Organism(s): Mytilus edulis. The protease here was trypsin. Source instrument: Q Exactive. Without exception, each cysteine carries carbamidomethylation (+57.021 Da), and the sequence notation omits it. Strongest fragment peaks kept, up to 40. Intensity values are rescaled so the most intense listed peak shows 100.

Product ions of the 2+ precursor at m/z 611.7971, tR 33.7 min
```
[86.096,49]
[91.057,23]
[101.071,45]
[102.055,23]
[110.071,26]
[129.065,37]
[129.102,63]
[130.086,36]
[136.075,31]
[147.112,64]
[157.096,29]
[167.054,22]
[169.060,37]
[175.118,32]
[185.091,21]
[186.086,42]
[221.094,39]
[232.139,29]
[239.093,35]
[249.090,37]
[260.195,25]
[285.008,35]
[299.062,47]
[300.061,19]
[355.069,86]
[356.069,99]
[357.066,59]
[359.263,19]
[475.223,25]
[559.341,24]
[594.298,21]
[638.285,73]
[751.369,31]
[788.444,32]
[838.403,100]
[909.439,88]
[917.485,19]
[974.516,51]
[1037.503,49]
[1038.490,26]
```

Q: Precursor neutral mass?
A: The expression (m/z − 1.00728) × 2 evaluates to 1221.580 Da.

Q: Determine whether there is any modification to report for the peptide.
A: Yes. Modification(s): oxidation on M1.

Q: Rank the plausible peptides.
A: M(ox)TGETQAEVLK
Conf.: high

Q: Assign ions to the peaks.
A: 147.112 [y(1)]; 129.102 [y(1)-H2O]; 974.516 [y(9)]; 86.096 [immonium L/I]; 101.071 [immonium Q]; 221.094 [a(2)]; 249.090 [b(2)]; 130.086 [y(1)-NH3]; 788.444 [y(7)]; 260.195 [y(2)]; 559.341 [y(5)]; 102.055 [immonium E]; 185.091 [b(2)-CH4SO]; 359.263 [y(3)]; 917.485 [y(8)]

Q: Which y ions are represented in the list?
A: y1, y2, y3, y5, y7, y8 and y9.

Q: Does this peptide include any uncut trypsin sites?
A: The peptide contains none.